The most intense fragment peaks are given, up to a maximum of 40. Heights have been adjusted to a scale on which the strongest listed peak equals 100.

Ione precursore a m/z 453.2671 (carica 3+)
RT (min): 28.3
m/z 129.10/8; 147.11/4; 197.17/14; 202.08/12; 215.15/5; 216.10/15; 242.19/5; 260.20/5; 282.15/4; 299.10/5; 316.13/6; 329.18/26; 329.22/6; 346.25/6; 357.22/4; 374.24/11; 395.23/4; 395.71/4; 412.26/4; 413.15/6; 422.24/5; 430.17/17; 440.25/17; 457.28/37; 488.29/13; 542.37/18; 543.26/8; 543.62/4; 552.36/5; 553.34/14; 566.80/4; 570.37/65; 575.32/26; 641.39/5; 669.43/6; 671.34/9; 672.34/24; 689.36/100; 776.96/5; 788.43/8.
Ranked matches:
1) KLSQLVNSNNLK (0.99)
Elemental formula: C58H104N18O19 | Monoisotopic mass: 1356.7725 Da | Explained intensity: 83% | Backbone bonds with an ion: 10 of 11 | Species: Homo sapiens | Residues the ladder does not order: K1-L2
Peak labels:
y_6+	689.36
b_5+	570.37
b_4+	457.28
internal-LSQ	329.18
y_5+	575.32
y_6-NH3+	672.34
a_5+	542.37
internal-NSNN	430.17
b_4-NH3+	440.25
internal-SQ	216.10
b_5-NH3+	553.34
y_4+	488.29
internal-NS	202.08
y_3+	374.24
y_1-H2O+	129.10
y_7+	788.43
b_6+	669.43
internal-NSN	316.13
b_3+	329.22
b_5-H2O+	552.36
b_2+	242.19
y_2+	260.20
y_1+	147.11
y_3-NH3+	357.22

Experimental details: Sample origin: Homo sapiens. These are HCD spectra.